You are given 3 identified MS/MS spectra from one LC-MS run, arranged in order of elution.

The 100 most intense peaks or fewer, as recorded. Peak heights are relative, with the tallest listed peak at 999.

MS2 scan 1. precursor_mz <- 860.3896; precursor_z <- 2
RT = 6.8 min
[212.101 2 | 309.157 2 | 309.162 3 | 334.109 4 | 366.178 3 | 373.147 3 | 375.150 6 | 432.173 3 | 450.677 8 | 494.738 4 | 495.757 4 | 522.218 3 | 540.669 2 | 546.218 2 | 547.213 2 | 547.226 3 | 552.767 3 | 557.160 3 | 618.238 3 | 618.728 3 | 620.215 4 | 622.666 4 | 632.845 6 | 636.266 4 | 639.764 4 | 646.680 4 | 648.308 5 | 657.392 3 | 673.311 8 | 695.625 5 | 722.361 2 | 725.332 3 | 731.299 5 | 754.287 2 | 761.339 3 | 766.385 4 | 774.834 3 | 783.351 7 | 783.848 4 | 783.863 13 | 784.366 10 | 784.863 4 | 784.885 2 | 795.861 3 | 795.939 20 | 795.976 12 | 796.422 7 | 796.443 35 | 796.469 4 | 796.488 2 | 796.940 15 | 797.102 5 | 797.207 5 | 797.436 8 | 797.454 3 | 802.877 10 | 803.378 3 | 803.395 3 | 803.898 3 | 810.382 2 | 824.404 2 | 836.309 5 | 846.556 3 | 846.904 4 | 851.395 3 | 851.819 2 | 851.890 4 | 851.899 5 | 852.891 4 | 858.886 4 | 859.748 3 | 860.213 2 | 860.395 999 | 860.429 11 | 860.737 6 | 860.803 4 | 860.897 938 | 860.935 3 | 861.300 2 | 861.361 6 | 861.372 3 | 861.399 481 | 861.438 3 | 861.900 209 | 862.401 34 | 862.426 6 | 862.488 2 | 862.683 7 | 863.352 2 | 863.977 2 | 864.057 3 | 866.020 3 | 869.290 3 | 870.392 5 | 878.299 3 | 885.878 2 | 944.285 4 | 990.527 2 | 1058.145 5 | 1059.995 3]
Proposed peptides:
* PGPGGPGGAGGARGGAGGGPSGD	90%
Chemical formula: C68H106N26O27; Error: -4.3 ppm; Cleavages seen: 8 of 22; Stretches of unproven order: P1-G2, P3-G4, P6-A9, G10-R13, G14-A16, P20-D23
Annotation: 375.15 y4, 432.17 y5, 546.22 y7, 731.30 y10, 783.35 y21^2, 309.16 b4, 366.18 b5, 648.31 b9, 673.31 b19^2, 774.83 y21-NH3^2, 802.88 y22-H2O^2, 851.40 precursor-H2O^2, 851.89 precursor-NH3^2, 860.40 precursor^2, 783.85 y21^2+i, 803.38 y22-H2O^2+i, 851.90 precursor-H2O^2+i

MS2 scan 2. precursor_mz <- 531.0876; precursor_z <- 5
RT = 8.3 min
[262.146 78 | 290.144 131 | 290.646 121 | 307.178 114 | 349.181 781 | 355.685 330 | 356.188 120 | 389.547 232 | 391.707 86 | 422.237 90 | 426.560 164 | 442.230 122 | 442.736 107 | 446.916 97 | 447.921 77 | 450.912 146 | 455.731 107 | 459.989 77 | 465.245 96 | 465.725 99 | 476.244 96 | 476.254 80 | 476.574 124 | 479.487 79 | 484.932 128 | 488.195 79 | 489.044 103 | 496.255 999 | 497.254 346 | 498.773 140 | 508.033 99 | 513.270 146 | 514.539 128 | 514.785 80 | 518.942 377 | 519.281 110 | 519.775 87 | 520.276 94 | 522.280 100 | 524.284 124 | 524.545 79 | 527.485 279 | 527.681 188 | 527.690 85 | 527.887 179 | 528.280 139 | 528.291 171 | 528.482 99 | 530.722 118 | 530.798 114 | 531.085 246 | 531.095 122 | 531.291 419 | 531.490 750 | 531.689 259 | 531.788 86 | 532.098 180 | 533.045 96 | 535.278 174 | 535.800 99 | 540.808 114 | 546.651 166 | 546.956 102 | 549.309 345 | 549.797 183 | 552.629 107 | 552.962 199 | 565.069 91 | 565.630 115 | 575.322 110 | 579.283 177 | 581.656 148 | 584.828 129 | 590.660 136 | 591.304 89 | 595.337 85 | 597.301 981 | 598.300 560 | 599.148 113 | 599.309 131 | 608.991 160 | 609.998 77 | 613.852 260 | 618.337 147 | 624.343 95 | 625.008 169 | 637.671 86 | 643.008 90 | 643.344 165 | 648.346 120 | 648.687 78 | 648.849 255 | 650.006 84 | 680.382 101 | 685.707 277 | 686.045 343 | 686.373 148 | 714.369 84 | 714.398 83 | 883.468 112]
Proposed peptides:
* NRARPDAEKKEMKTITGKTFSSR	99%
Chemical formula: C111H191N37O36S; Error: +1.6 ppm; Cleavages seen: 17 of 22; Stretches of unproven order: N1-P5, S22-R23
Annotation: 262.15 y2, 349.18 y3, 496.26 y4, 597.30 y5, 391.71 y7^2, 883.47 y8, 442.23 y8^2, 498.77 y9^2, 549.31 y10^2, 624.34 y16^3, 595.34 b5, 355.69 b6^2, 455.73 b8^2, 519.78 b9^2, 389.55 b10^3, 648.35 b11^2, 476.24 b12^3, 518.94 b13^3, 552.63 b14^3, 643.01 b17^3, 685.71 b18^3, 579.28 y5-H2O, 290.14 y5-H2O^2, 527.49 precursor-H2O^5, 527.68 precursor-NH3^5, 531.09 precursor^5, 356.19 b6^2+i, 442.74 y8^2+i, 476.57 b12^3+i, 497.25 y4+i, 519.28 b13^3+i, 520.28 b9^2+i, 527.69 precursor-H2O^5+i, 527.89 precursor-H2O^5+2i, 552.96 b14^3+i, 598.30 y5+i, 643.34 b17^3+i, 686.05 b18^3+i

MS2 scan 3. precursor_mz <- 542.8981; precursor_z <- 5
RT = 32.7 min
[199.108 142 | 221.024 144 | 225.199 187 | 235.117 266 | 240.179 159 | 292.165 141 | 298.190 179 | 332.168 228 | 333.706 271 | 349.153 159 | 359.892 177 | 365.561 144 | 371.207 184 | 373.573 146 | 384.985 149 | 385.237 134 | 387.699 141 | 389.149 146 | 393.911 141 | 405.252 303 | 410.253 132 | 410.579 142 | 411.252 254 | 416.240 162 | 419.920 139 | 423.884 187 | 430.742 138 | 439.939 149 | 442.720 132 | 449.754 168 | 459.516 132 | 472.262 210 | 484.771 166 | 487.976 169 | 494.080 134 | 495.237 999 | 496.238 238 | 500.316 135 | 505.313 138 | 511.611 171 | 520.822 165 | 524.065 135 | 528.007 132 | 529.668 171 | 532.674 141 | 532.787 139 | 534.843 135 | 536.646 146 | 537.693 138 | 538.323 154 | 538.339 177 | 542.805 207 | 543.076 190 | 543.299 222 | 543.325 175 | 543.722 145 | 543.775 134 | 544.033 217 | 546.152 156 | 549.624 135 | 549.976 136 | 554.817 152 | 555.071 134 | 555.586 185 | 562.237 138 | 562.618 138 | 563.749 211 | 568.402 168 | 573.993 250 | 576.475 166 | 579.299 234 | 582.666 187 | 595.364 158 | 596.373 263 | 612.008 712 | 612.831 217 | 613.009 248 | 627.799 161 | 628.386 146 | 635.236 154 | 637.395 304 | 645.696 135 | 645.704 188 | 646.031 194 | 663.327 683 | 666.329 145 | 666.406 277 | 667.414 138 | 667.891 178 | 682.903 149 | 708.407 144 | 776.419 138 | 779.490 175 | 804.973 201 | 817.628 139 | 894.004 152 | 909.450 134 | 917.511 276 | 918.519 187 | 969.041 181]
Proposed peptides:
* PHPYPALTPEQKKELSDIAHRIVA	90%
Chemical formula: C123H196N34O35; Error: -2.3 ppm; Cleavages seen: 10 of 23; Stretches of unproven order: P1-H2, P5-A6, P9-E10, Q11-D17, H20-A24
Annotation: 595.36 y5, 298.19 y5^2, 666.41 y6, 333.71 y6^2, 779.49 y7, 536.65 y14^3, 917.51 y16^2, 612.01 y16^3, 645.70 y17^3, 235.12 b2, 332.17 b3, 495.24 b4, 663.33 b6, 776.42 b7, 496.24 b4+i, 646.03 y17^3+i, 667.41 y6+i

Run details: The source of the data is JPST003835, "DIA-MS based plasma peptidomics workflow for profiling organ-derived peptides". The sample was prepared from Mus musculus. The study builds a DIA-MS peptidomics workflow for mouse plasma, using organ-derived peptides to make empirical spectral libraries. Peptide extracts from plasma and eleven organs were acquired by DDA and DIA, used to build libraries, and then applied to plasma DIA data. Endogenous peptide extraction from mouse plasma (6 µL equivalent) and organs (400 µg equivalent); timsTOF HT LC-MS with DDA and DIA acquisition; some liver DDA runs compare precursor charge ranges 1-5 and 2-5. Conditions of this sample: material: hippocampus; extract: endogenous peptide extract. Data were acquired on peptides that had not been treated with a protease. Tandem mass spectra were obtained on timsTOF HT.